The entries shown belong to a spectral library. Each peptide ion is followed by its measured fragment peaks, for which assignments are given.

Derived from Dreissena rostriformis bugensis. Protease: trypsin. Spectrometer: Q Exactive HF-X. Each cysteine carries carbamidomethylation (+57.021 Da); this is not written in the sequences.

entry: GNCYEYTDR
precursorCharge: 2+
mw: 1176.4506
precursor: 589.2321
mz: [101.0713,102.0553,110.0717,115.0500,120.0810,127.0503,129.1024,130.0868,133.0431,136.0758,143.1177,147.1129,155.0449,158.0922,159.1134,172.0718,173.0922,175.1192,186.1239,187.1444,189.0984,215.1405,224.0673,226.1183,232.1401,235.1194,241.0916,258.1432,283.1443,290.1456,296.1053,301.1283,311.1388,315.0755,332.1012,352.6815,359.1335,391.1956,453.1436,470.2436,492.2472,496.2881,554.2556,567.3005,567.7856,580.2886,583.2636,665.2880,683.2993,701.3579,704.3575,725.3283,732.3682,771.4326,786.3675,802.4489,807.3997,846.3617,867.4215,933.4402,936.4498,1006.3909,1032.4835,1049.5131]
abundance: [1315,1041,4480,575,2717,1242,9999,1694,3835,4182,718,2453,1132,757,1322,2213,558,5449,579,1406,881,1269,1039,991,571,879,866,576,1705,739,1647,748,1005,927,1537,545,1858,2044,697,613,671,599,5122,6738,752,549,635,2102,6664,616,1777,680,562,969,1027,1126,802,5034,1112,1106,1296,2203,767,550]
assignment: [null,"imm. E",null,null,null,null,null,null,"imm. C(cam)","imm. Y",null,null,"b2-NH3","y1-NH3",null,"b2",null,"y1",null,null,null,null,null,null,null,null,null,null,null,"y2",null,null,null,"b3-NH3","b3",null,null,"y3","internal CYE",null,null,null,"y4",null,null,null,null,"y5-H2O","y5",null,null,null,null,null,null,null,null,"y6",null,null,null,"y7",null,null]
Match confidence: confident, 99%

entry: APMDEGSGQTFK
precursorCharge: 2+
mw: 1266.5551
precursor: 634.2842
mz: [101.0709,102.0552,104.0531,110.0716,120.0811,129.0660,129.1023,130.0863,136.0758,141.1022,147.0764,147.1127,153.1018,169.0974,175.0714,175.1189,199.1079,201.1047,227.1025,228.1704,229.0987,244.1280,246.1810,294.1802,342.1286,344.1265,359.2654,395.2280,410.2143,459.7476,460.3135,470.2262,473.1674,528.7858,537.7928,546.8000,590.3185,598.7651,599.2657,615.2734,623.3759,624.8126,625.3148,716.3218,720.3856,724.3608,734.3375,751.4771,829.4069,835.3817,847.4227,848.4145,849.4283,853.4060,854.3964,866.4973,906.3944,908.4000,946.4854,968.4310,995.5393,1021.4731,1092.5890,1099.4731]
abundance: [413,763,743,716,909,1272,4563,2671,726,2012,3056,5512,878,1699,2118,969,1518,1376,2326,405,555,477,1854,508,1670,955,407,687,429,428,826,1184,433,467,543,9999,1142,1122,1505,478,1178,446,463,515,481,1996,808,1006,806,535,1924,790,530,1194,641,3108,781,427,1627,3008,1853,425,2228,2319]
assignment: ["imm. Q","imm. E","imm. M",null,"imm. F",null,"y1-H2O","y1-NH3",null,"a2",null,"y1",null,"b2",null,null,null,null,null,null,null,null,null,"y2",null,"internal PMD",null,"y3",null,null,null,null,"internal PMDE",null,null,null,null,"y11^2+","y11^2+ 13C",null,null,null,null,null,null,"y7",null,null,null,null,null,null,null,"y8",null,null,null,null,null,"y9",null,null,null,"y10"]
Match confidence: confident, 99%